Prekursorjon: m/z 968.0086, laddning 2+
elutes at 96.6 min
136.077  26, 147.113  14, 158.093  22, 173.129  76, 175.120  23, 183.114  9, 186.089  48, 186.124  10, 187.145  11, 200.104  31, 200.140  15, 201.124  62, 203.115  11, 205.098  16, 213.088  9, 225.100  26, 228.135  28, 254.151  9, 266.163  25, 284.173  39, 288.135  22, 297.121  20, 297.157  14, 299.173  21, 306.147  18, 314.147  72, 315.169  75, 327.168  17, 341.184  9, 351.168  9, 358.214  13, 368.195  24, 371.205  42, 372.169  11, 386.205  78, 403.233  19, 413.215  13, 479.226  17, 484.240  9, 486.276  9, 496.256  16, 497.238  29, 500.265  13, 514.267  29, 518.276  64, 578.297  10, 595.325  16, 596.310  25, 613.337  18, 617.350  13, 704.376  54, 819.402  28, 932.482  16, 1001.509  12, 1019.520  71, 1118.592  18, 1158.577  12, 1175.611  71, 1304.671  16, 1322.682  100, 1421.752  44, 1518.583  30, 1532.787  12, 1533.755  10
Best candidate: SLNAQVFGVSIDSVFSHK
Estimated confidence: 99%
Modifications: none; Molecular formula: C87H135N23O27; Calculated mass: 1933.9898 Da; Mass error: +6.6 ppm; Backbone bonds with an ion: 16 of 17; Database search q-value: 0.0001; Precursor neutral mass: 1934.003 Da
Peak labels:
y1 +K: 147.113
y2 +H: 284.173
y3 +S: 371.205
y4 +F: 518.276
y5 +V: 617.350
y6 +S: 704.376
y7 +D: 819.402
y8 +I: 932.482
y9 +S: 1019.520
y10 +V: 1118.592
y11 +G: 1175.611
y12 +F: 1322.682
y13 +V: 1421.752
b2 +SL: 201.124
b3 +N: 315.169
b4 +A: 386.205
b5 +Q: 514.267
b6 +V: 613.337
y2-H2O: 266.163
y4-H2O: 500.265
y9-H2O: 1001.509
y11-NH3: 1158.577
y12-H2O: 1304.671
y14-NH3: 1532.787
b2-H2O: 183.114
b3-H2O: 297.157
b4-H2O: 368.195
b5-H2O: 496.256
b5-NH3: 497.238
b6-H2O: 595.325
b6-NH3: 596.310
a2: 173.129
int. NA-CO: 158.093
int. NA: 186.089
int. AQ: 200.104
int. LN-CO: 200.140
int. FG: 205.098
int. SH: 225.100
int. LN: 228.135
int. LNA: 299.173
int. NAQ: 314.147
int. FSH: 372.169
int. VFGV: 403.233
int. NAQV: 413.215

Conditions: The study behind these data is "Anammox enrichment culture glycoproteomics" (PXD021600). Organisms in this study: Candidatus Kuenenia stuttgartensis and Candidatus Brocadia sapporoensis. Sample conditions: material: enrichment culture biomass. The digestion used trypsin. Fragmentation was carried out by HCD, with Q Exactive as the instrument.